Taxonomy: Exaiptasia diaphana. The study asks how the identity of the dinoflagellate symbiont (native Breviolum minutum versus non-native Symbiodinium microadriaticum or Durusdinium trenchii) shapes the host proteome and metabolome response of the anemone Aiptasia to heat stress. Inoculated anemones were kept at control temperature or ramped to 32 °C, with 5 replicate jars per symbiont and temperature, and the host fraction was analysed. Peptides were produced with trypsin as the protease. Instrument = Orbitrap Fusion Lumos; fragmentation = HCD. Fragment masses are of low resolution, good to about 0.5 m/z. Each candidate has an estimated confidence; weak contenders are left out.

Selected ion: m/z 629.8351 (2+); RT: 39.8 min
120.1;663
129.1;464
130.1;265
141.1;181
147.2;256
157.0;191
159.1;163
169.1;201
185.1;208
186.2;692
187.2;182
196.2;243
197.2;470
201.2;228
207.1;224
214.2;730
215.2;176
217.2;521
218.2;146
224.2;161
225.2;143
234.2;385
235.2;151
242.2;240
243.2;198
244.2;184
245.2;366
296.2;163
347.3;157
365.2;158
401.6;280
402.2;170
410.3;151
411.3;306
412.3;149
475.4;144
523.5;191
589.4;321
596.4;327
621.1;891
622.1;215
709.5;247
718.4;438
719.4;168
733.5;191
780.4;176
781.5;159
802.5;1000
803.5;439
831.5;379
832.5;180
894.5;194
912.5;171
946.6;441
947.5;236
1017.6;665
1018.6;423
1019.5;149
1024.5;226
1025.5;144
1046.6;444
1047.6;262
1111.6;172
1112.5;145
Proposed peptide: QLADLENQLSK 0.99
Elemental formula: C53H91N15O20 | Cleavages seen: 9 of 10 | Taxon: Exaiptasia diaphana | Precursor neutral mass: 1257.656 Da | Residues the ladder does not order: Q1-L2
Assignments: 147.2 y1 | 234.2 y2 | 347.3 y3 | 475.4 y4 | 589.4 y5 | 718.4 y6 | 831.5 y7 | 946.6 y8 | 1017.6 y9 | 242.2 b2 | 912.5 b8 | 129.1 y1-H2O | 217.2 y2-NH3 | 224.2 b2-H2O | 296.2 b3-NH3 | 410.3 b4-H2O | 411.3 b4-NH3 | 894.5 b8-H2O | 214.2 a2 | 621.1 precursor-H2O++ | 719.4 y6 isotope | 832.5 y7 isotope | 947.5 y8 isotope | 1018.6 y9 isotope